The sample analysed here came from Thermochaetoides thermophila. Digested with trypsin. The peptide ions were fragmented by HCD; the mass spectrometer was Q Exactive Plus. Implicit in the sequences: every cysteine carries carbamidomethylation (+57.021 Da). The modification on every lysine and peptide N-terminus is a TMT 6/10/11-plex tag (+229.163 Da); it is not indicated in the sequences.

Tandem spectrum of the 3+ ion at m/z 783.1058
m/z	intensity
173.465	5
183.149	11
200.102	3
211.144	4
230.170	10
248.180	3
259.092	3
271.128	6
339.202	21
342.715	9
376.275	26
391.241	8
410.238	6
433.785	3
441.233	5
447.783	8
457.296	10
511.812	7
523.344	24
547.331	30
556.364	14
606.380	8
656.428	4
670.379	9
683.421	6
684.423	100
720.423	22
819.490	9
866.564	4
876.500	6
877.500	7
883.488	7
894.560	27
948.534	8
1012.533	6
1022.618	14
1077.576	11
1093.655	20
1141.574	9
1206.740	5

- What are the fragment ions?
  684.42 b4, 894.56 b6, 376.28 y1, 523.34 y2, 720.42 y4-CH4SO, 339.20 int(QPI), 1093.66 b8, 556.36 b3, 1022.62 b7, 183.15 int(PI-CO), 1077.58 y7-CH4SO, 457.30 b2, 230.17 whole tag, 1141.57 y7, 819.49 y5-CH4SO, 670.38 y3, 606.38 y3-CH4SO, 948.53 y6-CH4SO, 883.49 y5, 1012.53 y6, 410.24 int(PIQA), 1206.74 b9, 656.43 a4, 211.14 int(PI), 866.56 a6, 259.09 int(EE), 200.10 int(QA)

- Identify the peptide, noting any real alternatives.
  LNVQPIQAIEEVNM[Oxidation]FK (confidence 99%)